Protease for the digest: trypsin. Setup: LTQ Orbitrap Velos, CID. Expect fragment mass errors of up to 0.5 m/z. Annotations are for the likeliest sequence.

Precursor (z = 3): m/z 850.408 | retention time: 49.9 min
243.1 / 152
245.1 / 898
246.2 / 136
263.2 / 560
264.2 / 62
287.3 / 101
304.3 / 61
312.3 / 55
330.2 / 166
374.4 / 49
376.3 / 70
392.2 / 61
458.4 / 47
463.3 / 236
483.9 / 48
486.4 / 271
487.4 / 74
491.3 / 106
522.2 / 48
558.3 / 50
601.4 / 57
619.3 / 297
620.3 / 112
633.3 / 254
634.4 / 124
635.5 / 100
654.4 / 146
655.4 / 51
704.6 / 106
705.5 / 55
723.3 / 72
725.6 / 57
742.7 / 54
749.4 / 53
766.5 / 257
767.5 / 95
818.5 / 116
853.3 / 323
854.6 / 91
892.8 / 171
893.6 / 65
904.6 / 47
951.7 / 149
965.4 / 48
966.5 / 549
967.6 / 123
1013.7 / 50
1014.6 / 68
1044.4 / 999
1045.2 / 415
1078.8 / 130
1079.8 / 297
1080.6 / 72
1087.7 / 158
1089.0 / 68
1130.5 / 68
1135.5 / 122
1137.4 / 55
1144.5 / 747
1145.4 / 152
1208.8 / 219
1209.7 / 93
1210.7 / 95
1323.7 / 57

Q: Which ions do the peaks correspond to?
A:
m/z 245.1: y(2)-H2O
m/z 263.2: y(2)
m/z 463.3: y(4)
m/z 491.3: b(2)
m/z 601.4: y(5)-H2O
m/z 619.3: y(5)
m/z 620.3: y(5) 13C
m/z 654.4: b(3)
m/z 655.4: b(3) 13C
m/z 725.6: b(4)
m/z 749.4: y(6)-NH3
m/z 766.5: y(6)
m/z 767.5: y(6) 13C
m/z 853.3: b(5)
m/z 892.8: b(13) 2+
m/z 951.7: y(8)
m/z 1044.4: b(15) 2+
m/z 1078.8: b(16)-H2O 2+ or y(18)-H2O 2+
m/z 1079.8: b(7) or y(9)
m/z 1087.7: y(18) 2+ or b(16) 2+
m/z 1144.5: b(17) 2+
m/z 1208.8: b(8) or b(18) 2+
m/z 1323.7: b(9)

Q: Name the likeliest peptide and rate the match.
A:
1. (+304.21)-ADYAQLLEDM(+15.99)QNAFRSLED [0.99]